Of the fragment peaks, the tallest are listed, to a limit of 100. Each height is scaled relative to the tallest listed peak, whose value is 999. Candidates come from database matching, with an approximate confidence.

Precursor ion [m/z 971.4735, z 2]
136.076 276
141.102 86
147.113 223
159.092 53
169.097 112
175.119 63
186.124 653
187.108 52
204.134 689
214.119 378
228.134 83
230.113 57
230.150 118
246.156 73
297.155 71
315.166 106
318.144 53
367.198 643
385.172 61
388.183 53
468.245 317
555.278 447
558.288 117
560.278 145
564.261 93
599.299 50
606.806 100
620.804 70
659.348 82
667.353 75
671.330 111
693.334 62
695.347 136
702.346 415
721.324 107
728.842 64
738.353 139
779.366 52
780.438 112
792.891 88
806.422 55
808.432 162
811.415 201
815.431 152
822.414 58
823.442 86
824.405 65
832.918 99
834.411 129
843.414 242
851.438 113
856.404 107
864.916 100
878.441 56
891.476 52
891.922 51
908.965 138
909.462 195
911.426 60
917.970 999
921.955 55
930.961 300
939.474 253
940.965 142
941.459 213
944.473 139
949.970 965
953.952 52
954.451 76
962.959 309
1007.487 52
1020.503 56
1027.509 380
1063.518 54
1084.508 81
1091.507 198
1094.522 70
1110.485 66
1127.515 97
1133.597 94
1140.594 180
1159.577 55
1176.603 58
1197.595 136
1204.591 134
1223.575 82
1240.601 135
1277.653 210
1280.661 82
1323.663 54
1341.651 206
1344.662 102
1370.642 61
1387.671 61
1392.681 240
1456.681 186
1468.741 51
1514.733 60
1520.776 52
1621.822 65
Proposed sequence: NVTK[Carbamyl]DHIM[Oxidation]EIFSTYGK [90%]
Formula: C85H132N22O28S
Theoretical neutral mass: 1940.9302 Da
Intensity explained: 56%
Bonds covered: 14 of 15
Measured neutral mass: 1940.932 Da
Residues whose order the peaks leave open: N1-V2
What each peak is: 204.134 y2+; 186.124 a2+; 367.198 y3+; 555.278 y5+; 702.346 y6+; 1027.509 y9-CH4SO+; 214.119 b2+; 468.245 y4+; 962.959 precursor-NH3++; 136.076 imm Y; 939.474 precursor-CH4SO++; 1392.681 y12-CH4SO+; 147.113 y1+; 1277.653 y11-CH4SO+; 1341.651 y11+; 1091.507 y9+; 1456.681 y12+; 1140.594 y10-CH4SO+; 815.431 y7+; 944.473 y8+; 738.353 b6+; 1240.601 b10+; 1204.591 y10+; 834.411 b7-NH3+; 851.438 b7+; 671.330 y11++; 856.404 y14-NH3++; 721.324 b6-NH3+; 315.166 b3+; 864.916 y14++; 832.918 y14-CH4SO++; 1127.515 b9+; 564.261 b9++; 823.442 a7+; 1223.575 b10-NH3+; 297.155 b3-H2O+; 620.804 b10++; 1110.485 b9-NH3+; 728.842 y12++; 1370.642 b11-NH3+; 1387.671 b11+; 1176.603 b10-CH4SO+; 1063.518 b9-CH4SO+; 1323.663 b11-CH4SO+; 388.183 TK[Carbamyl]D internal; 187.108 y2-NH3+; 779.366 b13-H2O++

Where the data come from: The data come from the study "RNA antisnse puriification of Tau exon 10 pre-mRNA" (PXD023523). The sample was obtained from Homo sapiens. The sample: strain: SH-SY5Y; material: cells; genotype: stably expressing Tau minigene; treatment: GAPDH mRNA probe pull-down (control); extract: RNA antisense purification after UV crosslinking. Proteins were digested with trypsin. Instrument and fragmentation method: Q Exactive HF, HCD.